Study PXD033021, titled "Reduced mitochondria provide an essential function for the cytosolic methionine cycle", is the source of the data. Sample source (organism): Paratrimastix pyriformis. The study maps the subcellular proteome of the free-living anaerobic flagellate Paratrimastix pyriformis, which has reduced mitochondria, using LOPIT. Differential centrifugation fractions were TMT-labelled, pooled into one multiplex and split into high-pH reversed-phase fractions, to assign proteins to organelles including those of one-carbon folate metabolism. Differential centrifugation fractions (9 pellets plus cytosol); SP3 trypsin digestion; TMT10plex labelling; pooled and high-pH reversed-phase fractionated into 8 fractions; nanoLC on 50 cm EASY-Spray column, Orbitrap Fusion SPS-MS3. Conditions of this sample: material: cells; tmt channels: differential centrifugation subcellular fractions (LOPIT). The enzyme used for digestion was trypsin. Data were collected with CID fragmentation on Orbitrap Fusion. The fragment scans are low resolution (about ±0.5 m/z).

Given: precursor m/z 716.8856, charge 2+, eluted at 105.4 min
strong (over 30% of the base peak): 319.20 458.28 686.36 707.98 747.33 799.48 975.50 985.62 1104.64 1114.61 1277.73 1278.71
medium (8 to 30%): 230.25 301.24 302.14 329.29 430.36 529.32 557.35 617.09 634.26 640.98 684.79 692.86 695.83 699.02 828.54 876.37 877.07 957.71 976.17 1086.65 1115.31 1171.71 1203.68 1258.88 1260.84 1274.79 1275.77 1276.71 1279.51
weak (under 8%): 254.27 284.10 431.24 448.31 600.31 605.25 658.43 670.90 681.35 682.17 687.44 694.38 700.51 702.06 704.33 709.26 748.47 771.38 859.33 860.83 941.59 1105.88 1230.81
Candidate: (tmt)-VQ(deam)VELWEGSR
Confidence in the match: very high, 99%
PTMs: a TMT 6/10/11-plex tag on the N-terminus and deamidation on Q2
Molecular formula: C61[13C]4H102N15[15N]O20
Bonds covered: 8 of 9
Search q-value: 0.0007
Protein: 60S ribosomal protein L9 (PAPYR_7380, A0ABQ8UD58)
Residues: 52-61
Organism: Paratrimastix pyriformis
Precursor neutral mass: 1431.757 Da
Stretches of unproven order: S9-R10
Identified fragments: [(686.36, "b4"), (799.48, "b5"), (1114.61, "b7"), (707.98, "p-H2O²⁺"), (1104.64, "y9"), (747.33, "y6"), (458.28, "b2"), (975.50, "y8"), (319.20, "y3"), (985.62, "b6"), (557.35, "b3"), (876.37, "y7"), (329.29, "b1"), (634.26, "y5"), (301.24, "a1"), (430.36, "a2"), (1171.71, "b8"), (529.32, "a3"), (658.43, "a4"), (687.44, "b4 iso1"), (859.33, "y7-NH3"), (748.47, "y6 iso1"), (448.31, "y4")]